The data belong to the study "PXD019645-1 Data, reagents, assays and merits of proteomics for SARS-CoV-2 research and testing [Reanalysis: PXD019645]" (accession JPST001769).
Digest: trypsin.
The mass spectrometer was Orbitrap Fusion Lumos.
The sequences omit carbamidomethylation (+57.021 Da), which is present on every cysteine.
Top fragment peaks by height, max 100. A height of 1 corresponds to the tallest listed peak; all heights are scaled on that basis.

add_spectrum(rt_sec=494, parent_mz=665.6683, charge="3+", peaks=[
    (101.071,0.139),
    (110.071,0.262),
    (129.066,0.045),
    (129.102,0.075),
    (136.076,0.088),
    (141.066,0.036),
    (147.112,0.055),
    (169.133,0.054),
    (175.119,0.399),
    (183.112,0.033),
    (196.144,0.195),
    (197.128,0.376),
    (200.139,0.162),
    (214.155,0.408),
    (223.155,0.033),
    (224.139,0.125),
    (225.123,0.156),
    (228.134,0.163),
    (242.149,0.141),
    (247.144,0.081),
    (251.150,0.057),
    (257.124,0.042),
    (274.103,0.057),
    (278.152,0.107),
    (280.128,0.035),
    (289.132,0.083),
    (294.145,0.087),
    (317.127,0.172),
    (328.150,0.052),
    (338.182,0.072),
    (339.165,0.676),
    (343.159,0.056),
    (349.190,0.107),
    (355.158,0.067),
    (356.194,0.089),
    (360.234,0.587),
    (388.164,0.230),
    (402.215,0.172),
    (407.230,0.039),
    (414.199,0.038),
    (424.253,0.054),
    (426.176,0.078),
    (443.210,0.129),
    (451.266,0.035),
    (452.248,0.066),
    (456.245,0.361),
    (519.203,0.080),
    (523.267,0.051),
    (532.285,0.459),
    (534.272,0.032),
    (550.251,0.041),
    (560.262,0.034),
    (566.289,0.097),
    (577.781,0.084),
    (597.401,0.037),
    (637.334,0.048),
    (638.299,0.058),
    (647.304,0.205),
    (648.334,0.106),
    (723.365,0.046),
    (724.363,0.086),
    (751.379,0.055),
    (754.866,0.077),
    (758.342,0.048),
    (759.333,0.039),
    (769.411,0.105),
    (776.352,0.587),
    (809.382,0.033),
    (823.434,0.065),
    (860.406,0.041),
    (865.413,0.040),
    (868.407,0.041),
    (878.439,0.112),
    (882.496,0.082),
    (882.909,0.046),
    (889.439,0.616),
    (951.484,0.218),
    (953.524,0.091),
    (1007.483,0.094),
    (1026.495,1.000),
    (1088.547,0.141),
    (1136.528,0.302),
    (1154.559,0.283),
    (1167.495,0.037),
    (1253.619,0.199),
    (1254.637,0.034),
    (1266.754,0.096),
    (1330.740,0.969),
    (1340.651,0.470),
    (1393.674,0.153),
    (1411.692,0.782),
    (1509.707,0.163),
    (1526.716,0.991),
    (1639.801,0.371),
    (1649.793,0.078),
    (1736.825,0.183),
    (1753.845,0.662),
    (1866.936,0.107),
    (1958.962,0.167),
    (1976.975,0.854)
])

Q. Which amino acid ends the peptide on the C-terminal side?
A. Residue: arginine (R).

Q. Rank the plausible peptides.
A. QLNLDASVQHLEDGDGKR
Confidence: confident
Other possibilities: none in contention

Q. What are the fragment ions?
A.
m/z 1026.495: y_9
m/z 1526.716: y_14
m/z 1411.692: y_13
m/z 339.165: b_3-NH3
m/z 1753.845: y_16
m/z 889.439: y_8
m/z 360.234: y_3
m/z 776.352: y_7
m/z 1340.651: y_12
m/z 532.285: y_5
m/z 214.155: a_2
m/z 175.119: y_1
m/z 1639.801: y_15
m/z 456.245: internal LNLD
m/z 1154.559: y_10
m/z 110.071: imm(H)
m/z 951.484: b_9-H2O
m/z 647.304: y_6
m/z 1253.619: y_11
m/z 1736.825: y_16-NH3
m/z 228.134: internal LN
m/z 200.139: internal LN-CO
m/z 225.123: b_2-NH3
m/z 1393.674: y_13-H2O
m/z 1088.547: b_10-H2O
m/z 242.149: b_2
m/z 101.071: a_1
m/z 224.139: b_2-H2O
m/z 1866.936: y_17
m/z 566.289: b_5-H2O
m/z 356.194: b_3
m/z 724.363: b_7-H2O
m/z 577.781: y_10 2+
m/z 338.182: b_3-H2O
m/z 452.248: b_4-NH3
m/z 823.434: b_8-H2O
m/z 274.103: internal DAS
m/z 251.150: internal HL
m/z 343.159: internal NLD
m/z 637.334: b_6-H2O
m/z 758.342: y_7-H2O
m/z 759.333: y_7-NH3
m/z 414.199: internal NLDA
m/z 451.266: b_4-H2O
m/z 809.382: b_15-H2O 2+
m/z 223.155: internal HL-CO

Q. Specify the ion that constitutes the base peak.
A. The ion y_9 gives the peak at m/z 1026.495; it corresponds to the last 9 residues (HLEDGDGKR), charge 1+.

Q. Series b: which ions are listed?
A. b2 and b3.

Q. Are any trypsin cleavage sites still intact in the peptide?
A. Cleavage did not occur after K17; the total is 1.

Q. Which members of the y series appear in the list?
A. y1, y3, y5, y6, y7, y8, y9, y10, y11, y12, y13, y14, y15, y16 and y17.